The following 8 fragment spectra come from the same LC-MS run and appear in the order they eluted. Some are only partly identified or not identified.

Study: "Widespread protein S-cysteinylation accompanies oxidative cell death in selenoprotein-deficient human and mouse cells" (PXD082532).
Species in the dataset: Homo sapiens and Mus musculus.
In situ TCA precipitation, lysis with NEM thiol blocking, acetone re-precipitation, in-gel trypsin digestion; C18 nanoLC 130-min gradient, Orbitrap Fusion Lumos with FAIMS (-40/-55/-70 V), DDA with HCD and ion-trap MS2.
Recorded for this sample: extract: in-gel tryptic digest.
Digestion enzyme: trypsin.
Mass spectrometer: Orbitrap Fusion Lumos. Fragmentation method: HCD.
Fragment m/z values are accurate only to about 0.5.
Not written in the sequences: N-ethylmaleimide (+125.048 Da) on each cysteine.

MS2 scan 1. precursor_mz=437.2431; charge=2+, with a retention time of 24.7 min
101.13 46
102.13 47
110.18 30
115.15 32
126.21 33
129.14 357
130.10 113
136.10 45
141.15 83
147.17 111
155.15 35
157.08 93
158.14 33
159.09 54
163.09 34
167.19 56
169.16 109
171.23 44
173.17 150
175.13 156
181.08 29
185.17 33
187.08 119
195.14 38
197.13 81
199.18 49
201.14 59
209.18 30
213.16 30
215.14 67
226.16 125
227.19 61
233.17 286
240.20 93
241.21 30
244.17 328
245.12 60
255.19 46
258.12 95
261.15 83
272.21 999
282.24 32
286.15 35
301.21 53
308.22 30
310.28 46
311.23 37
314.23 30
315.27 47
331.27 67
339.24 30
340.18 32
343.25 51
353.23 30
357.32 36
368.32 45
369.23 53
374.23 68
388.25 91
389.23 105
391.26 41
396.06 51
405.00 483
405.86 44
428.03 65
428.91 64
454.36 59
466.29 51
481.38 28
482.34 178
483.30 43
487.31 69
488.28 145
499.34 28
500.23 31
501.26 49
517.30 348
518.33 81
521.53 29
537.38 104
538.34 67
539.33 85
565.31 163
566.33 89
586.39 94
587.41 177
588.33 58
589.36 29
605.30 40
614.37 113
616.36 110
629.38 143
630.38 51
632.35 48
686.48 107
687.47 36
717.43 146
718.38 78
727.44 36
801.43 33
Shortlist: {"EGAERALK": "less likely", "RSGSPLEK": "less likely"}
The fragments do not clearly separate these candidates.
Neutral mass: 872.472 Da
Fragment annotation for the leading candidate: a1 at 102.13, y1-H2O at 129.14, y1 at 147.17, a2 at 159.09, b2-H2O at 169.16, b2 at 187.08, b3-H2O at 240.20, y4²⁺ at 244.17, b3 at 258.12, b5²⁺ at 272.21, y3-NH3 at 314.23, y3 at 331.27, b4-H2O at 369.23, y4 at 487.31, b6 at 614.37, y5 at 616.36

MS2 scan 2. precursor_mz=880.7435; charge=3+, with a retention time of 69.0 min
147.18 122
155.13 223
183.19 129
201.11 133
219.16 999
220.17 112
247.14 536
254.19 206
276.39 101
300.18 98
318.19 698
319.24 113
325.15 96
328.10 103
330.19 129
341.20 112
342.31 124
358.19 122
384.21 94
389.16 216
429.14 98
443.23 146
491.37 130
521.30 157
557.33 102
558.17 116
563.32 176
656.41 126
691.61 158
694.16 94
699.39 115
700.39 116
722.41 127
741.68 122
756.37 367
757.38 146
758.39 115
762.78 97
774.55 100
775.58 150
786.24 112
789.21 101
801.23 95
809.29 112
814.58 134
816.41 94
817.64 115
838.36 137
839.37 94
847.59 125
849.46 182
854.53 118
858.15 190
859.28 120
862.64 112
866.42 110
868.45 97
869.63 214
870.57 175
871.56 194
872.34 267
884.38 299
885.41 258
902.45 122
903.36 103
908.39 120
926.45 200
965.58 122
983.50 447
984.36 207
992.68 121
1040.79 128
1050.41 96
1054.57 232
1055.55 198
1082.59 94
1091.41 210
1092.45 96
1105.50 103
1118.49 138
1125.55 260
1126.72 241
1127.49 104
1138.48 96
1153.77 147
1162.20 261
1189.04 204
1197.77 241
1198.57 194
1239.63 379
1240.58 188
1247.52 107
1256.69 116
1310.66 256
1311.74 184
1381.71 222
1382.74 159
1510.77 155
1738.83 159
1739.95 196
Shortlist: {"M[Oxidation]VAAATNNLCEAANAAVQGHASQEK": "almost certain"}
PTMs: oxidation on M1; Share of listed intensity explained: 49%; Neutral mass: 2639.209 Da
Fragment annotation: y1 at 147.18, a2 at 219.16, b2 at 247.14, b3-H2O at 300.18, b3 at 318.19, b4 at 389.16, y4 at 491.37, y11²⁺ at 563.32, y14²⁺ at 691.61, y6 at 699.39, y7 at 756.37, y7 13C at 757.38, y8-H2O at 866.42, y8 at 884.38, b9 at 902.45, y17²⁺ at 926.45, y9 at 983.50, y9 13C at 984.36, y19²⁺ at 1040.79, y10 at 1054.57, y10 13C at 1055.55, y11 at 1125.55, y22²⁺ at 1162.20, y23²⁺ at 1197.77, y12 at 1239.63, y12 13C at 1240.58, b24²⁺ or y24²⁺ at 1247.52, y13 at 1310.66, y13 13C at 1311.74, y14 at 1381.71, y14 13C at 1382.74, y15 at 1510.77, y16 at 1738.83, y16 13C at 1739.95

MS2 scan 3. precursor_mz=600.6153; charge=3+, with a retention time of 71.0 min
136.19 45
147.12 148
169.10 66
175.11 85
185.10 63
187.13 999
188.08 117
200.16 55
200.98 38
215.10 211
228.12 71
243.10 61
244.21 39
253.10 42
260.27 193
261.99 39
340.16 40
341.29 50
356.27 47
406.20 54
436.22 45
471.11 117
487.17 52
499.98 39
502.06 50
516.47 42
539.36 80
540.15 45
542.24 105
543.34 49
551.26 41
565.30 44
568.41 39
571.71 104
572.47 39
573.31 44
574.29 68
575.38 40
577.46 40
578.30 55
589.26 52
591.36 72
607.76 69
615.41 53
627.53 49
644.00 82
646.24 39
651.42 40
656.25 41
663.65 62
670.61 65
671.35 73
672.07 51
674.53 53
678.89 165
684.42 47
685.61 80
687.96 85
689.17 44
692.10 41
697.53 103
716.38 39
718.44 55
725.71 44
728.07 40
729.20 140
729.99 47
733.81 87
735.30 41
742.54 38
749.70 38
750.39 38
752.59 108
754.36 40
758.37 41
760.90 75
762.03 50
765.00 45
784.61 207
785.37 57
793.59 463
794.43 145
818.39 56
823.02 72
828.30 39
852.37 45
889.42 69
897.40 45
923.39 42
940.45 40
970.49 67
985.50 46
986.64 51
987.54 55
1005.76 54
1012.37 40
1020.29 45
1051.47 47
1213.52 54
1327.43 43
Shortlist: {"DVESCHDM[Oxidation]AALNILK": "almost certain"}
PTMs: oxidation on M8; Share of listed intensity explained: 35%; Neutral mass: 1798.824 Da
Fragment annotation: y1 at 147.12, a2 at 187.13, b2 at 215.10, y2 at 260.27, y10²⁺ at 571.71, y6 at 671.35, y11²⁺ at 685.61, y12²⁺ at 729.20, y7 at 742.54, y13-H2O²⁺ at 784.61, y13²⁺ at 793.59, y8 at 889.42

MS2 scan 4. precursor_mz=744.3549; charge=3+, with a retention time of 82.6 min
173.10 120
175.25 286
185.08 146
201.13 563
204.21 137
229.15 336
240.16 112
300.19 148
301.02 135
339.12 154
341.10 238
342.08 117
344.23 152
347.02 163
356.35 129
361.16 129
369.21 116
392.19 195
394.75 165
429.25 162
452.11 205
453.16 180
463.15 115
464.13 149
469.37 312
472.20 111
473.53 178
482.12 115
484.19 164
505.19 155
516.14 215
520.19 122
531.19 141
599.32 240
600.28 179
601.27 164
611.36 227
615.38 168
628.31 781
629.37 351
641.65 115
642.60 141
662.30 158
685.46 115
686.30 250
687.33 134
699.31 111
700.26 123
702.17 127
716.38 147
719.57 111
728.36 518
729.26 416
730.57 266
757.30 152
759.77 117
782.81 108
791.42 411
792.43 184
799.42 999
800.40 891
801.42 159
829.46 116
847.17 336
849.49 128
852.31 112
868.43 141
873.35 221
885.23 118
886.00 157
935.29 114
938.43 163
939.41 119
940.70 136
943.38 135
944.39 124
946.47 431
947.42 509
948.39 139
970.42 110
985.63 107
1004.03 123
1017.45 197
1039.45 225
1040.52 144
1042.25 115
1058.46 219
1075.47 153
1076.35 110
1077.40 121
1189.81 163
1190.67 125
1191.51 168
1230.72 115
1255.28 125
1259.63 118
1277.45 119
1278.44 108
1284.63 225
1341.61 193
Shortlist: no reliable match
Neutral mass: 2230.043 Da

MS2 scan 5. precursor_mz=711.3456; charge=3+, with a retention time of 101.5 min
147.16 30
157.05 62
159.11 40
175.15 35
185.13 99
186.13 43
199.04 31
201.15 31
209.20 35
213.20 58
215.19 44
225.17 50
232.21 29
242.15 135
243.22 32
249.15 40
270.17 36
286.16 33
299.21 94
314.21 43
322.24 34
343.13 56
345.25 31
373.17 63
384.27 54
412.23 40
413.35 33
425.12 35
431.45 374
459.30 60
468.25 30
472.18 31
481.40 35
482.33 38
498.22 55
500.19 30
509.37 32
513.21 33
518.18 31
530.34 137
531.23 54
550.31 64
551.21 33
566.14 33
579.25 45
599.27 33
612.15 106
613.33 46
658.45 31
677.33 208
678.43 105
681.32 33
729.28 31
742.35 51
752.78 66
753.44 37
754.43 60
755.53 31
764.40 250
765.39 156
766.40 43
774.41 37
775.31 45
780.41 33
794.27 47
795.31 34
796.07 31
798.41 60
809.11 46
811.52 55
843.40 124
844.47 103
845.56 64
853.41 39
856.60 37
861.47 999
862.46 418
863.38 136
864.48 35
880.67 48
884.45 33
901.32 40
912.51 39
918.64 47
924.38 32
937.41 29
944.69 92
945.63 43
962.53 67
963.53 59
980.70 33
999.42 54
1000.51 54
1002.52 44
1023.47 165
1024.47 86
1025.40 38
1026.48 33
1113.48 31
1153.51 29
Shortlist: {"LQGINCGPDFTPSFANLGR": "almost certain"}
PTMs: only the fixed ones; Share of listed intensity explained: 52%; Organism: Homo sapiens; Neutral mass: 2131.015 Da
Fragment annotation: y1 at 175.15, b2-NH3 at 225.17, y2 at 232.21, b2 at 242.15, b3 at 299.21, y3 at 345.25, b4 at 412.23, y8²⁺ at 431.45, y4 at 459.30, y5 at 530.34, y5 13C at 531.23, y6 at 677.33, y6 13C at 678.43, b6 at 754.43, b6 13C at 755.53, y7 at 764.40, y7 13C at 765.39, y8-H2O at 843.40, y8 at 861.47, y8 13C at 862.46, y9 at 962.53, b9 at 1023.47, b9 13C at 1024.47

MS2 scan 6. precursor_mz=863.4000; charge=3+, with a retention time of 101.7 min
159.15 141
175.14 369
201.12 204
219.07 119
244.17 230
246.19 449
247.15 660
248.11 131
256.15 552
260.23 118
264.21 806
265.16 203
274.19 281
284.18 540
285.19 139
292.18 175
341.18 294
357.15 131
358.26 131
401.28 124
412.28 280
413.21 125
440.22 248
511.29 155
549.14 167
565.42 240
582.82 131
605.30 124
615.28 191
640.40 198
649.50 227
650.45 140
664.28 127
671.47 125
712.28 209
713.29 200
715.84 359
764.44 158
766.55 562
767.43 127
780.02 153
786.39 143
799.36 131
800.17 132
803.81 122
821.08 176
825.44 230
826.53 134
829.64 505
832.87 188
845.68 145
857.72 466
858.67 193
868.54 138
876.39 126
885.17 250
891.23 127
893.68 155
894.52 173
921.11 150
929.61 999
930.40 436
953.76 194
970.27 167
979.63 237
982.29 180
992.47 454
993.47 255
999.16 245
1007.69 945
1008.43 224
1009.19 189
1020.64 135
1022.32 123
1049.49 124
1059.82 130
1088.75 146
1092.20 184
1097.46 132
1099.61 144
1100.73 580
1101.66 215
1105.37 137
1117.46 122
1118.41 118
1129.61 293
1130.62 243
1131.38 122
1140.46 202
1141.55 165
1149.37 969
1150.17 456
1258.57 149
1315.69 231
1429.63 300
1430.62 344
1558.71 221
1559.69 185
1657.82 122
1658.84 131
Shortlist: {"QYPWGVAEVENGEHCDFTILR": "almost certain"}
PTMs: only the fixed ones; Share of listed intensity explained: 43%; Neutral mass: 2587.178 Da
Fragment annotation: W immonium at 159.15, y1 at 175.14, y3²⁺ at 201.12, a2 at 264.21, b2-H2O at 274.19, b2 at 292.18, y3 at 401.28, y8²⁺ at 565.42, b5-NH3 at 615.28, y5 at 649.50, y6 at 764.44, y19³⁺ at 766.55, y12²⁺ at 780.02, y13²⁺ at 829.64, p-H2O³⁺ at 857.72, y15²⁺ at 929.61, y7 at 992.47, y7 13C at 993.47, y17²⁺ at 1007.69, y18²⁺ at 1100.73, y8 at 1129.61, y8 13C at 1130.62, y19²⁺ at 1149.37, y9 at 1258.57, y10 at 1315.69, y11 at 1429.63, y12 at 1558.71, y12 13C at 1559.69, y13 at 1657.82, y13 13C at 1658.84

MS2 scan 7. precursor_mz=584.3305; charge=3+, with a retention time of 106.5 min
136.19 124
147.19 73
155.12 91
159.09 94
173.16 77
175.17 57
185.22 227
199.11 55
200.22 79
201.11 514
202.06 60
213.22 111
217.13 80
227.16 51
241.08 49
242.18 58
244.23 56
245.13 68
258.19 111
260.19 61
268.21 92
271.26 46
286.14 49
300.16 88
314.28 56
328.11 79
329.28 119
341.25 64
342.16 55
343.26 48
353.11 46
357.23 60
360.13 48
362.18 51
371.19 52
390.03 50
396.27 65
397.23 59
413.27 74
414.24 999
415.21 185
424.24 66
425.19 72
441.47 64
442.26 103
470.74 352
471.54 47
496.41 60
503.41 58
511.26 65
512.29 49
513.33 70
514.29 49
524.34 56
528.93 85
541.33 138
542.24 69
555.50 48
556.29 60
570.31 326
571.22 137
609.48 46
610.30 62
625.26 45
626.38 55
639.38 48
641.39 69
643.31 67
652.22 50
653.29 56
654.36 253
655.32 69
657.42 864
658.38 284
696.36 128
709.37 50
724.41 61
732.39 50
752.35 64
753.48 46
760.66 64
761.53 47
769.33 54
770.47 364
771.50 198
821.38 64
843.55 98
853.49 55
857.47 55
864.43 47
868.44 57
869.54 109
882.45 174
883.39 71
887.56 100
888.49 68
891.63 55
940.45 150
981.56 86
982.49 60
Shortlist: {"VLQEALCVISGVPGLK": "almost certain"}
PTMs: only the fixed ones; Share of listed intensity explained: 50%; Neutral mass: 1749.970 Da
Fragment annotation: y1 at 147.19, y3²⁺ at 159.09, a2 at 185.22, b2 at 213.22, y2-H2O at 242.18, y2 at 260.19, y3-NH3 at 300.16, y7²⁺ at 329.28, b3 at 341.25, y4-H2O at 396.27, y4 at 414.24, y4 13C at 415.21, b5 at 541.33, y6 at 570.31, y6 13C at 571.22, y7-H2O at 639.38, y12²⁺ at 641.39, b6 at 654.36, b6 13C at 655.32, y7 at 657.42, y7 13C at 658.38, y8 at 770.47, y8 13C at 771.50, b7-H2O at 864.43, y9 at 869.54, b7 at 882.45, b7 13C at 883.39, b8 at 981.56, b8 13C at 982.49

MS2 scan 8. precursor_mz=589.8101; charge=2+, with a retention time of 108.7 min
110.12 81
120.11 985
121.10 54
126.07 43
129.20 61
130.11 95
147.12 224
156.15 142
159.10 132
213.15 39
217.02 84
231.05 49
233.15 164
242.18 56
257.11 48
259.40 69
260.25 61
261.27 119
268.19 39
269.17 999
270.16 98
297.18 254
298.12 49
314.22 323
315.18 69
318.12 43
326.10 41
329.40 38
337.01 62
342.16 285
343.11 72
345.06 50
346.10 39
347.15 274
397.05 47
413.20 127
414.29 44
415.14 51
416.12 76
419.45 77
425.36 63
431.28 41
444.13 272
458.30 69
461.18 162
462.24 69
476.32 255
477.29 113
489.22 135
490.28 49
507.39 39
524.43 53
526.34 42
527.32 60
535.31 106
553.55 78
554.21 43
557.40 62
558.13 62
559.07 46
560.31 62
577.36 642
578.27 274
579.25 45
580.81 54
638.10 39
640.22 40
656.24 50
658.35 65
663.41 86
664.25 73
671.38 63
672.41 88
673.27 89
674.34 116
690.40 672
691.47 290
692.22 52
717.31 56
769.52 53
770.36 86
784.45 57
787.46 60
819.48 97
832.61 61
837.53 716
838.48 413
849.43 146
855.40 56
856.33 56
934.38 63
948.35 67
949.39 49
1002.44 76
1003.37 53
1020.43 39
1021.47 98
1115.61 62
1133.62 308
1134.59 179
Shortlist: {"CLFLTESLK": "almost certain"}
PTMs: only the fixed ones; Share of listed intensity explained: 48%; Neutral mass: 1177.606 Da
Fragment annotation: F immonium at 120.11, y1-H2O at 129.20, y1-NH3 at 130.11, y1 at 147.12, y2-H2O at 242.18, y2 at 260.25, a2 at 314.22, b2 at 342.16, y3 at 347.15, y4-H2O at 458.30, a3 at 461.18, y4 at 476.32, b3 at 489.22, b3 13C at 490.28, y5-NH3 at 560.31, y5 at 577.36, y5 13C at 578.27, y6-H2O at 672.41, y6 at 690.40, y6 13C at 691.47, y7-H2O at 819.48, y7 at 837.53, y7 13C at 838.48